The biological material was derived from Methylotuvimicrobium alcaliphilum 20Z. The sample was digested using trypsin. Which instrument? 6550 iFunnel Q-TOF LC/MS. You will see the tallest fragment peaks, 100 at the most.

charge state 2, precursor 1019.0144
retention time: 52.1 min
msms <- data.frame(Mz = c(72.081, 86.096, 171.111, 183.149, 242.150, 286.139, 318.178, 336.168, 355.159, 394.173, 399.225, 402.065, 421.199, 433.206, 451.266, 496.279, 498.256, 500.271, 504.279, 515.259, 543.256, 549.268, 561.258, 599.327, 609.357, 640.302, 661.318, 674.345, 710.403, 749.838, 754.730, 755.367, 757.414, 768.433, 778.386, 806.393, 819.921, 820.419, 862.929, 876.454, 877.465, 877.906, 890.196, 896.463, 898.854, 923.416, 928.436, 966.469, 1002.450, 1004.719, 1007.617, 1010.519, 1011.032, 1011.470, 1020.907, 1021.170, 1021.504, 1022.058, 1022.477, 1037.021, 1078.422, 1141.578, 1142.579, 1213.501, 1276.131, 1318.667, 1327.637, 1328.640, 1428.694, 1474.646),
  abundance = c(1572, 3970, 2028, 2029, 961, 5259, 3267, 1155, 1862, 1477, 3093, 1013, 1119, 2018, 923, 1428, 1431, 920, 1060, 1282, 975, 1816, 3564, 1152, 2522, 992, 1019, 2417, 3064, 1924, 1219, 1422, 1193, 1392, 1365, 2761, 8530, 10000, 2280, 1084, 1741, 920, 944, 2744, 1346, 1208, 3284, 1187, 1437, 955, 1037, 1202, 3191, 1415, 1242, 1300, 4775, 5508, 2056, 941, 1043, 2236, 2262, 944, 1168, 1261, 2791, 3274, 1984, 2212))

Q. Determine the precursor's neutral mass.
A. Evaluating 2 × (m/z − 1.00728) gives 2036.014 Da.

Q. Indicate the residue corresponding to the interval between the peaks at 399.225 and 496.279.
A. Measured gap 97.054 versus residue mass 97.053: a match to proline (P).

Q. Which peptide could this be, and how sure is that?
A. GLDLPITGEPEQIIENGNK
Match probability: 0.90

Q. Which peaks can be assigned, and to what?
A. immonium L/I 86.096, b2 171.111, b3 286.139, y3 318.178, int PEQ 355.159, b4 399.225, b5 496.279, int PITGE 498.256, y5-H2O 543.256, y5 561.258, b6 609.357, y6 674.345, b7 710.403, y15^2 819.921, y15^2 13C 820.419, y16^2 876.454, b9 896.463, parent-NH3^2 1010.519, y10 1141.578, y10 13C 1142.579, y12 1327.637, y12 13C 1328.640, y13 1428.694

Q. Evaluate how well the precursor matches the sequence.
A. The m/z calculates to 1019.0286, so the error is -13.9 ppm.

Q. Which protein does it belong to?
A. Na(+)-translocating NADH-quinone reductase subunit A (nqrA, G4STG3), residues 8 to 26.

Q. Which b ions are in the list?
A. b2, b3, b4, b5, b6, b7 and b9.